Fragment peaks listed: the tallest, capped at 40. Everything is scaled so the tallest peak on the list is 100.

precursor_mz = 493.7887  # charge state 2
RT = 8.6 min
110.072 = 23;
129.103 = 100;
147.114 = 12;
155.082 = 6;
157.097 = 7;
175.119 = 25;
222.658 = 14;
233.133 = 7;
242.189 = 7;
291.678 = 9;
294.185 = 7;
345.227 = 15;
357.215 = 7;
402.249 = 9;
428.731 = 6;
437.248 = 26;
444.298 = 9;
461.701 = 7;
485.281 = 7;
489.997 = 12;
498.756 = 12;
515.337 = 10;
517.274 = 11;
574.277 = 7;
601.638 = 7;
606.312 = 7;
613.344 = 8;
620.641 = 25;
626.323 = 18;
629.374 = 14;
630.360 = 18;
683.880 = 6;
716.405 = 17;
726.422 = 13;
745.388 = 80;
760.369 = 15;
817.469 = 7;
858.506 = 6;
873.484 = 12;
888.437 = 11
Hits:
1. IKDIDVQR 99%
Modifications: none
Formula: C42H75N13O14
Monoisotopic mass: 985.5556 Da
Bonds covered: 6 of 7
Protein match: Integrase (DEACI_0398, A0A8S0Y1V0)
Taxon: Acididesulfobacillus acetoxydans
Order not shown by the fragments: V6-Q7
Fragment matches:
110.072 = 23 = unknown;
129.103 = 100 = unknown;
147.114 = 12 = unknown;
155.082 = 6 = unknown;
157.097 = 7 = unknown;
175.119 = 25 = y1;
222.658 = 14 = unknown;
233.133 = 7 = unknown;
242.189 = 7 = b2;
291.678 = 9 = unknown;
294.185 = 7 = unknown;
345.227 = 15 = unknown;
357.215 = 7 = b3;
402.249 = 9 = y3;
428.731 = 6 = y7-NH3²⁺;
437.248 = 26 = y7²⁺;
444.298 = 9 = unknown;
461.701 = 7 = unknown;
485.281 = 7 = unknown;
489.997 = 12 = unknown;
498.756 = 12 = unknown;
515.337 = 10 = unknown;
517.274 = 11 = y4;
574.277 = 7 = unknown;
601.638 = 7 = unknown;
606.312 = 7 = unknown;
613.344 = 8 = unknown;
620.641 = 25 = unknown;
626.323 = 18 = unknown;
629.374 = 14 = unknown;
630.360 = 18 = y5;
683.880 = 6 = unknown;
716.405 = 17 = unknown;
726.422 = 13 = unknown;
745.388 = 80 = y6;
760.369 = 15 = unknown;
817.469 = 7 = unknown;
858.506 = 6 = unknown;
873.484 = 12 = y7;
888.437 = 11 = unknown
Further peaks fit a co-eluting peptide: GNTSNAVGLR, 2+, precursor 494.77. Ions: y3 345.227, y4 444.298, y6 629.374, y7 716.405

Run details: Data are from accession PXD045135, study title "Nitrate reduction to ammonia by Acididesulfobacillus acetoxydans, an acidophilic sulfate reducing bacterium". Sample origin: Acididesulfobacillus acetoxydans. The sample: strain: DSM 29876; material: cells; medium: anoxic basal medium with glycerol and yeast extract; time: mid-exponential phase; treatment: nitrate as electron acceptor (20 mM nitrate). Proteins were proteolysed with trypsin. Instrument used: Orbitrap Exploris 480. Fragmentation used: HCD.